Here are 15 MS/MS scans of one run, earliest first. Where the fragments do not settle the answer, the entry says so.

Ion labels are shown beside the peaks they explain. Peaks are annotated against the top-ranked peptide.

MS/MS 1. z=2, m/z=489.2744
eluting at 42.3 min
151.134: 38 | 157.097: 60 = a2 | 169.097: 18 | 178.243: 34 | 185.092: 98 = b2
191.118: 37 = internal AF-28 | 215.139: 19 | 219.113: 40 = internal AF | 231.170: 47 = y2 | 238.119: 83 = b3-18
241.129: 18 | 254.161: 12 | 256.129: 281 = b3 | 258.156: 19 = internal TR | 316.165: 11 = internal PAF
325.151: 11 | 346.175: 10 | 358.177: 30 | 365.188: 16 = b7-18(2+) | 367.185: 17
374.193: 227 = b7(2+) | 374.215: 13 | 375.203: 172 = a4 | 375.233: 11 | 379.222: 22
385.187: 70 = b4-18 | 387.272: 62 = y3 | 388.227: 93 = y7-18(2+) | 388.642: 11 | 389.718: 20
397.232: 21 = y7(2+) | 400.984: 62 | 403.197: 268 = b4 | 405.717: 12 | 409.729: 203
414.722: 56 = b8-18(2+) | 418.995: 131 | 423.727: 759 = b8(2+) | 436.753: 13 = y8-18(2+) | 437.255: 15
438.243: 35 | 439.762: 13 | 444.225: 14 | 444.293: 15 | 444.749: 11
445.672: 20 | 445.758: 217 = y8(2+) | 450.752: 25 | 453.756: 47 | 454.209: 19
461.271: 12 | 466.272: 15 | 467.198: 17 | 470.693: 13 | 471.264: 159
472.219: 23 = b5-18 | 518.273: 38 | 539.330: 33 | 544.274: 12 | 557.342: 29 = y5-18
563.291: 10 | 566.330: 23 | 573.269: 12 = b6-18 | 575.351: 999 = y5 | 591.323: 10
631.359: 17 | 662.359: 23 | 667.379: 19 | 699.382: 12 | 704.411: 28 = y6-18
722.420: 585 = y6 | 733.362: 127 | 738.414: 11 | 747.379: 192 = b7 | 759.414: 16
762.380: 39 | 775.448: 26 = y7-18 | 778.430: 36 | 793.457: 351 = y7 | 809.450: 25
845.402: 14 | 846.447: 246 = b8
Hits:
1. SPAFSTRVL 0.90
Share of listed intensity explained: 76%
Probable second peptide in the scan: APAATPHLSL/2 at m/z 489.27, with 169.097 (b2), 566.330 (y5), 667.379 (y6), 738.414 (y7), 759.414 (b8), 809.450 (y8)

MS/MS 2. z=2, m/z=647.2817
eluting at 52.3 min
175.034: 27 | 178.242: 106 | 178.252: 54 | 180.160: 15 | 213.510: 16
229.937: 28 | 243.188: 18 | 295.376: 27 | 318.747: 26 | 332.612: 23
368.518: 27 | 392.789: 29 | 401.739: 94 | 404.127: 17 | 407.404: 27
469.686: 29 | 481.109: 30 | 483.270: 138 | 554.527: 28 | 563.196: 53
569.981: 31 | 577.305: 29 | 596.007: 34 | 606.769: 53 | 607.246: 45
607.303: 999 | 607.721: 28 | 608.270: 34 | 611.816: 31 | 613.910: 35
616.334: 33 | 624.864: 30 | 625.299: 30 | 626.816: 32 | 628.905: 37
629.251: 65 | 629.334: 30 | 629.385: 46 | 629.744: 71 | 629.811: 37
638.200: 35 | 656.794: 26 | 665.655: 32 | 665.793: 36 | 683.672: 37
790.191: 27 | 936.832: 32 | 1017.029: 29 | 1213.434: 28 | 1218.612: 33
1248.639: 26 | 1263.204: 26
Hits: unknown

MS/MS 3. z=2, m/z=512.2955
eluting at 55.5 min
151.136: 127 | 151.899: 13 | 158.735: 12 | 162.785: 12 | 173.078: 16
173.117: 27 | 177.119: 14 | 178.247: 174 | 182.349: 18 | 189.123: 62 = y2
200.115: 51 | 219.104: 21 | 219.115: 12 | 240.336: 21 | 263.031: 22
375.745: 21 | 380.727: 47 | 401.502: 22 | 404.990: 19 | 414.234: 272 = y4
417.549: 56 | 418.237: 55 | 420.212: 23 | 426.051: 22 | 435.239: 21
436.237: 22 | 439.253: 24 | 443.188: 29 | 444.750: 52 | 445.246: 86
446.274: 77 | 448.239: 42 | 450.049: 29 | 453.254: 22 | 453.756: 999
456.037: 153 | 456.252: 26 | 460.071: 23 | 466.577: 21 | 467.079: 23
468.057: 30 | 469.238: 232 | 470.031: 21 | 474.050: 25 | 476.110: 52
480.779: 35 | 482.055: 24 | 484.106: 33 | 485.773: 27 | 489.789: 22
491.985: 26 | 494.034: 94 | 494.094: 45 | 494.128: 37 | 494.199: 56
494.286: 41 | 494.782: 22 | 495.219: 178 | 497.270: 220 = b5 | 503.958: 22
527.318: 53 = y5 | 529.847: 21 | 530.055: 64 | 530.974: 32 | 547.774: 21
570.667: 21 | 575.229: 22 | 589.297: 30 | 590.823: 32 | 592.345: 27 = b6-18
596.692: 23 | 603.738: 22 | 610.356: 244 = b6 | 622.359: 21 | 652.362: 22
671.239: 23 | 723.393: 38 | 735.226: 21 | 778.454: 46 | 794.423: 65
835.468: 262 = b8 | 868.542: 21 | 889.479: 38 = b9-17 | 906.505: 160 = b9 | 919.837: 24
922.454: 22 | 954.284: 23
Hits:
1. QPLGTLPQAV 0.85
Share of listed intensity explained: 25%
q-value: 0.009

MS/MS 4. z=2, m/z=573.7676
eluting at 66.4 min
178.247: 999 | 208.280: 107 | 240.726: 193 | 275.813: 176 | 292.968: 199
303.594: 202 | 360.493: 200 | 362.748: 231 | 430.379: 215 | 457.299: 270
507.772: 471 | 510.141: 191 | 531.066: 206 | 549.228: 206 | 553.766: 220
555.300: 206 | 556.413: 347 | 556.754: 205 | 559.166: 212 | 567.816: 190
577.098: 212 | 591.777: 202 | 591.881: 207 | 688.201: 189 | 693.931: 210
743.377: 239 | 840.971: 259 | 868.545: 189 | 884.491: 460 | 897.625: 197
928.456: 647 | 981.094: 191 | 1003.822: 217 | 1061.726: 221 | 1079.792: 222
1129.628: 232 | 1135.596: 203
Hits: unassigned

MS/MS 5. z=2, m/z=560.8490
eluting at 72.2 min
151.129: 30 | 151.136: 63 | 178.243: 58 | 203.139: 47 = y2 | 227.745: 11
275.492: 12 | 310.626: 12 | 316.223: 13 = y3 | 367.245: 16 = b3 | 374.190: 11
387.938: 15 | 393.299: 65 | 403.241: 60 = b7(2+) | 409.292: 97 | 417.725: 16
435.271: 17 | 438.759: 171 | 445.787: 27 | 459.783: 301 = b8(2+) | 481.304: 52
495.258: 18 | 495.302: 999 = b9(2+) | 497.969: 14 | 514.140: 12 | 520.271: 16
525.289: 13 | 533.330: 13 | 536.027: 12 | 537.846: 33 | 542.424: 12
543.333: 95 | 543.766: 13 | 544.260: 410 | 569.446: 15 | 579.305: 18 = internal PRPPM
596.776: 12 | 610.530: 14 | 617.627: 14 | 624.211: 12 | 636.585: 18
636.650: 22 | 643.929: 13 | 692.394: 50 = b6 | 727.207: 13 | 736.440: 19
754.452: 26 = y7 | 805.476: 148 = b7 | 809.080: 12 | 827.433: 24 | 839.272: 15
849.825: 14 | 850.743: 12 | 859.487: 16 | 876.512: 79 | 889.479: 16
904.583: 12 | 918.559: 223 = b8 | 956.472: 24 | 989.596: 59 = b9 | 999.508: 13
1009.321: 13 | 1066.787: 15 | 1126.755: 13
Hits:
1. LPRPPMLLAL 0.99
Share of listed intensity explained: 53%
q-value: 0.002

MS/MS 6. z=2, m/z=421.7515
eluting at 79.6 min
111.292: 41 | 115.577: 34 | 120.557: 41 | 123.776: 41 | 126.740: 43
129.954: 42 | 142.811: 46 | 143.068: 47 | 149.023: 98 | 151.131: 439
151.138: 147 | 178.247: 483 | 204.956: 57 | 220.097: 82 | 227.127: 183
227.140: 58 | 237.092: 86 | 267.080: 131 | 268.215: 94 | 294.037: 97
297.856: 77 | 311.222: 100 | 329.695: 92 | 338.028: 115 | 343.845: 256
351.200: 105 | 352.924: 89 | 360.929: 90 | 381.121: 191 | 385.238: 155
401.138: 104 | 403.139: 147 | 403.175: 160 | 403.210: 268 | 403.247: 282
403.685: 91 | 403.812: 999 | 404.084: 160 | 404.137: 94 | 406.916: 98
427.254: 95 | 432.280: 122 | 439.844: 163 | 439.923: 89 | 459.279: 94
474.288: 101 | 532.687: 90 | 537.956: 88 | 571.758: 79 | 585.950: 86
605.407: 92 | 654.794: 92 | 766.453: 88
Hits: unknown

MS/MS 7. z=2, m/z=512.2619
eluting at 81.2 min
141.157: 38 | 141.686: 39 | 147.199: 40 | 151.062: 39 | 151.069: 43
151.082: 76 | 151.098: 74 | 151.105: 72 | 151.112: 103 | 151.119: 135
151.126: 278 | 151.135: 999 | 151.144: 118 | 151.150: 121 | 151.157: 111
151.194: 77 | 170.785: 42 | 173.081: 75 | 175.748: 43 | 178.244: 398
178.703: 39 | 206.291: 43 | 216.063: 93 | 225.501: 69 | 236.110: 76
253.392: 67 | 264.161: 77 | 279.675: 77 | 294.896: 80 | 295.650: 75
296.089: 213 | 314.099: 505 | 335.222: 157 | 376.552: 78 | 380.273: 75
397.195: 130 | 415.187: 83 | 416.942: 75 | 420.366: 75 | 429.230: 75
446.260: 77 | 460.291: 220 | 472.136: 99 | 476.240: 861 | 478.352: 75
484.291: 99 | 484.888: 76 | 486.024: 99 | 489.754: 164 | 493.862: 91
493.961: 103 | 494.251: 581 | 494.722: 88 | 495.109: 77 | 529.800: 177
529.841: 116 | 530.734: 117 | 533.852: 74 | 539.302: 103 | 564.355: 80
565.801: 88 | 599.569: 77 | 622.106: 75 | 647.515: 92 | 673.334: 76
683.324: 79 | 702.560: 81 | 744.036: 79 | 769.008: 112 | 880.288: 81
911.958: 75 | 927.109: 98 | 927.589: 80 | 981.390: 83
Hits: unassigned

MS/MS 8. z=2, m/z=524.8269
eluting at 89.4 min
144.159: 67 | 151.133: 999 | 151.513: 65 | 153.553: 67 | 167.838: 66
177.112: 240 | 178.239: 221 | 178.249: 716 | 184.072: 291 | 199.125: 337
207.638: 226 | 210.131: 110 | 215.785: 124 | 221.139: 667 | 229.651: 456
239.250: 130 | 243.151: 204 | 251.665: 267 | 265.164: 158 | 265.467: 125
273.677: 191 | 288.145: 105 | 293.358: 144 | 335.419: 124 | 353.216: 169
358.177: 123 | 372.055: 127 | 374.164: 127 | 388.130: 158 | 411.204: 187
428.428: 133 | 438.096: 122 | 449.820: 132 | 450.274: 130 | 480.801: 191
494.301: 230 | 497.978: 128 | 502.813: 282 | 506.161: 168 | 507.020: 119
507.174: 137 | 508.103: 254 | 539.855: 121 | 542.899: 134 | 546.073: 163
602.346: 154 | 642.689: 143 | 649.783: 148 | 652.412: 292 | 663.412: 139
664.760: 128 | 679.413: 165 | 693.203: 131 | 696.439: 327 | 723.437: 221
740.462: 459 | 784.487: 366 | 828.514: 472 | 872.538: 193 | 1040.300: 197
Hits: unassigned

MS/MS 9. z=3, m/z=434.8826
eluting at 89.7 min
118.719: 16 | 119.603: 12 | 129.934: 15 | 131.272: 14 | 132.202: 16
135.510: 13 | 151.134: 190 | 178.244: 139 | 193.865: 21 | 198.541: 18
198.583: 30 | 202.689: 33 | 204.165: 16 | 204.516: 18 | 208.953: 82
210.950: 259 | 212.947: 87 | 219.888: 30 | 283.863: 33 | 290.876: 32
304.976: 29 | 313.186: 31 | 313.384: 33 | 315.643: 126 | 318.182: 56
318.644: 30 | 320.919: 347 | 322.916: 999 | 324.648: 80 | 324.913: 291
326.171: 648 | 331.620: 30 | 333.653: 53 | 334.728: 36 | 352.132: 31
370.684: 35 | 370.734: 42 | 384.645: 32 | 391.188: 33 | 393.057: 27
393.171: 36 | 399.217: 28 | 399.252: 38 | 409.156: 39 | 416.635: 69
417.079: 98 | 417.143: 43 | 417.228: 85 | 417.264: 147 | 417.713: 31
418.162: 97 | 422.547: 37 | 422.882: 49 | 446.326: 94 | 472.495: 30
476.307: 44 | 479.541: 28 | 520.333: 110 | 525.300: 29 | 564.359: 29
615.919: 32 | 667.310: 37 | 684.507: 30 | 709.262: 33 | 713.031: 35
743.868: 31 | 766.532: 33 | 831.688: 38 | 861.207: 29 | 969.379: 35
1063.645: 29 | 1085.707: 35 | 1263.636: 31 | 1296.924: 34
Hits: unknown

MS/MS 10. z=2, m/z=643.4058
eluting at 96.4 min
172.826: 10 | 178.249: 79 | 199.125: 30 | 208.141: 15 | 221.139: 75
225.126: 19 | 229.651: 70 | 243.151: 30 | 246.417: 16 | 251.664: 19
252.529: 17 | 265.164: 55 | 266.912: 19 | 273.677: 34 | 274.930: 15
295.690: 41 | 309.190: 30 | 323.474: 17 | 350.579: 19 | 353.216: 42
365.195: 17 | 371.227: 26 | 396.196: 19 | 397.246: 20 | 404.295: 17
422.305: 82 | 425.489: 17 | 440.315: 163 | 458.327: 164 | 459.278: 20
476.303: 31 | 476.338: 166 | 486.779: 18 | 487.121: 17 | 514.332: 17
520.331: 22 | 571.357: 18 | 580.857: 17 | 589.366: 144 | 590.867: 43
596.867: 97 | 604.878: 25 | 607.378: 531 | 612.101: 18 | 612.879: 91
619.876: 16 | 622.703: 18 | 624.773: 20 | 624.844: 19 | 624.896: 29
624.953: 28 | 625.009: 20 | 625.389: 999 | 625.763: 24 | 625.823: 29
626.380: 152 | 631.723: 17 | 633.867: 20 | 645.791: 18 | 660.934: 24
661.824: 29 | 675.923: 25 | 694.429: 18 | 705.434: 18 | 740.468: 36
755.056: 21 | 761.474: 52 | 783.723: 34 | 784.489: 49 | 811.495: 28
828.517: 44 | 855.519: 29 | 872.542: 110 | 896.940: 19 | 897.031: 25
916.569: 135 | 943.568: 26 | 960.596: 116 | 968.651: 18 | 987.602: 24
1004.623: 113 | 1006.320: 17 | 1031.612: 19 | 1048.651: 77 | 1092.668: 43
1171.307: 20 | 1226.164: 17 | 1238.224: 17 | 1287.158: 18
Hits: no confident match

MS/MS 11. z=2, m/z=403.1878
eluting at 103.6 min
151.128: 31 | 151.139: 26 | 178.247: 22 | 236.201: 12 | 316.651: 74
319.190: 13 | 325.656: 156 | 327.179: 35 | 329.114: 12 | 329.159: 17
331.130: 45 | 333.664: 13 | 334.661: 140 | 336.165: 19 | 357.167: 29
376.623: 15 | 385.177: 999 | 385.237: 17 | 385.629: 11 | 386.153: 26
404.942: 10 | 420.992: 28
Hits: not identified

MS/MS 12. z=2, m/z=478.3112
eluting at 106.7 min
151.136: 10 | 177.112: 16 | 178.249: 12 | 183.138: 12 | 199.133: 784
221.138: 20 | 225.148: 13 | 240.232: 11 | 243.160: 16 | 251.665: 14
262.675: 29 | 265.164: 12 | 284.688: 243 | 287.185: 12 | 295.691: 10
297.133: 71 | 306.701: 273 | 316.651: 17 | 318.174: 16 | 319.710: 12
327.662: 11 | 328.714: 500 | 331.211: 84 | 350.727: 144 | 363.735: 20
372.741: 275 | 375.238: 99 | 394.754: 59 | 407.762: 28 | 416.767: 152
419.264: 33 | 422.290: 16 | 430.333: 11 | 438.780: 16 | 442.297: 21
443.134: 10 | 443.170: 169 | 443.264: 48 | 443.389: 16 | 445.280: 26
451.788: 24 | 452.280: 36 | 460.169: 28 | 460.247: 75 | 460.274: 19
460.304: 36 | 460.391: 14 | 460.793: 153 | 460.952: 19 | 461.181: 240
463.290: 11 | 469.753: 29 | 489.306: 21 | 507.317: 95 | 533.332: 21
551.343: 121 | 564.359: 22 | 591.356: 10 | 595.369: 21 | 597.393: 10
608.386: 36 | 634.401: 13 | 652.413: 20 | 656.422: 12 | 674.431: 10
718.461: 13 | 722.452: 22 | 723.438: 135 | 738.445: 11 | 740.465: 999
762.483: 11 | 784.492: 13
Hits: none found

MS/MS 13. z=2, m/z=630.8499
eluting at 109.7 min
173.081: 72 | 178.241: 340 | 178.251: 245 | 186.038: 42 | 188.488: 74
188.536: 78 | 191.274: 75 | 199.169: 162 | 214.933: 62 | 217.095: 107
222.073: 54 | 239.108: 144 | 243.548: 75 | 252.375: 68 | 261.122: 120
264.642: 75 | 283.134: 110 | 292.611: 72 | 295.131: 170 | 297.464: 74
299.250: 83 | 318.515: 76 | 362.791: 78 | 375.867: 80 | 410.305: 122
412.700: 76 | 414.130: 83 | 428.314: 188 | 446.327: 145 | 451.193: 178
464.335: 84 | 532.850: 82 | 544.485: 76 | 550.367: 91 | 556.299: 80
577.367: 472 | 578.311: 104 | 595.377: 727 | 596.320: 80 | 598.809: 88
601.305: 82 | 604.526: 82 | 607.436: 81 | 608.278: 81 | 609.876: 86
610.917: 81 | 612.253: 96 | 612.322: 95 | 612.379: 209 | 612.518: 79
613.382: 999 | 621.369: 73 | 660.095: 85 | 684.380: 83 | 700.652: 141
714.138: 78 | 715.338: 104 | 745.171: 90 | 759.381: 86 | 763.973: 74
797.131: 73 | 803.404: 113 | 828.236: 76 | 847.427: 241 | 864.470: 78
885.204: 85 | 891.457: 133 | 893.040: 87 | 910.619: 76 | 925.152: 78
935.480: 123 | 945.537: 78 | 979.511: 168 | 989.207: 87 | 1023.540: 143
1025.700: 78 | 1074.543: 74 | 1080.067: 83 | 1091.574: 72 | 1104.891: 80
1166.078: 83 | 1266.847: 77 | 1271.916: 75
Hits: no reliable match

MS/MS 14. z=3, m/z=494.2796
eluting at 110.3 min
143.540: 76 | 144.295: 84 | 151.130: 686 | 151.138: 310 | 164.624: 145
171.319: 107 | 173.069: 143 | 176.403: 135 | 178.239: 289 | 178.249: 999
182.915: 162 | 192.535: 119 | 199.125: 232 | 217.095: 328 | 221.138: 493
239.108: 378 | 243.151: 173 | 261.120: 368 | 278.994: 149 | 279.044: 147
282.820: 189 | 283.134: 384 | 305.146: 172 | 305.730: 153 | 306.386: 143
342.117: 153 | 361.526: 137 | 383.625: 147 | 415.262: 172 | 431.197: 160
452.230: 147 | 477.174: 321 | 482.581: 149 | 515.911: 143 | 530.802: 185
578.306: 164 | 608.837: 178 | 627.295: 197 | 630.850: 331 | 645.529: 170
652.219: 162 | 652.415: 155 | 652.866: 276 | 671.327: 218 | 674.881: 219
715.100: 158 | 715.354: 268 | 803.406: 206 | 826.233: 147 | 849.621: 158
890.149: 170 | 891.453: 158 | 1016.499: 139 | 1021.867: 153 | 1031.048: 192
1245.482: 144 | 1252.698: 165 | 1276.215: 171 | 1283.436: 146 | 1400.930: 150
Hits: no reliable match

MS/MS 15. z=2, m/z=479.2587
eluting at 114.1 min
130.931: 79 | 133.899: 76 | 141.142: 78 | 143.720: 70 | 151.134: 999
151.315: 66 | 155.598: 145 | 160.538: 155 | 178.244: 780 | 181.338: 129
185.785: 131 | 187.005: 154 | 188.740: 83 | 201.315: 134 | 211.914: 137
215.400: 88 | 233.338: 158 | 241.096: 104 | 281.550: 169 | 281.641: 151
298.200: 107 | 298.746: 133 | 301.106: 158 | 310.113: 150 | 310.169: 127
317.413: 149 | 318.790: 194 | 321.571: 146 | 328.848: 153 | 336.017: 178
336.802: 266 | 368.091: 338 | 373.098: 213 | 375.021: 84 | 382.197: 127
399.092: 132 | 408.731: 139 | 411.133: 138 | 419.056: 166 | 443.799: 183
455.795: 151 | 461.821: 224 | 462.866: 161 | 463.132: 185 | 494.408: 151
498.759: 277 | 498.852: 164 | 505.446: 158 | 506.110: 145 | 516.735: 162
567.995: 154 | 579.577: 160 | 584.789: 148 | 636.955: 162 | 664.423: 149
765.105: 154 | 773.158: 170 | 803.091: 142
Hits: none found

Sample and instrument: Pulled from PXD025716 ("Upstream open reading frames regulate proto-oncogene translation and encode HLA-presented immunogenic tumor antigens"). Material from Homo sapiens was analysed. Recorded for this sample: material: CD34-enriched hematopoietic progenitor cells from mobilized blood; clinical group: benign (no hematological malignancy); extract: HLA class I peptides (W6/32 immunoaffinity); method: nano-LC-MS/MS, Orbitrap Fusion Lumos, CID, positive. Prep note: protease digestion skipped. The data were collected using CID fragmentation.